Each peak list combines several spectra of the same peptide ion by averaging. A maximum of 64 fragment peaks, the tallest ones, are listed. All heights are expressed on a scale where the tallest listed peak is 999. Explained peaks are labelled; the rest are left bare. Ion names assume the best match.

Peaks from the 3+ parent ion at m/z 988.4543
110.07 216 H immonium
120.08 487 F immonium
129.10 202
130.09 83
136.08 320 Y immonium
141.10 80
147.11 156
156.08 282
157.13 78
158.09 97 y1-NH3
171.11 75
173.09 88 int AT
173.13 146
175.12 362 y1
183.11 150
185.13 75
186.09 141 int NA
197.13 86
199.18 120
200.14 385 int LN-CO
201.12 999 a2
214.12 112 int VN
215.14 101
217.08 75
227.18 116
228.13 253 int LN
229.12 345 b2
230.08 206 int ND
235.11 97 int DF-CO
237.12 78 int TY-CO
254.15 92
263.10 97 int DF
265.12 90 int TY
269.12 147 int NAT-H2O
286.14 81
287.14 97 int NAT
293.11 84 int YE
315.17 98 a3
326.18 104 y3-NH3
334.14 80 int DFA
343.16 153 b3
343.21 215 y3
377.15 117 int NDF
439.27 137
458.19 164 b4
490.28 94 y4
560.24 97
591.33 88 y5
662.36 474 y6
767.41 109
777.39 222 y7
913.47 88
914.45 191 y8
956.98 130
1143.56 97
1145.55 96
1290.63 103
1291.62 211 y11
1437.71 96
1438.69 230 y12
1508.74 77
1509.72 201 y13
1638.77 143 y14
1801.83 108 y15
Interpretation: DLNDFATVNATYEAFFTEHN[+0.9840]ATFPAR
Match probability: 99%
Theoretical neutral mass: 2962.3410 Da
Intensity explained: 71%
From protein: 2-iminobutanoate/2-iminopropanoate deaminase (ridA, P0AF93)
Residues: 80-105
Protein's organism: Escherichia coli
Order taken from the database: D1-L2, F5-T11, F16-E18, P24-A25

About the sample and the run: The sample was prepared from Escherichia coli. Fragmentation method: HCD.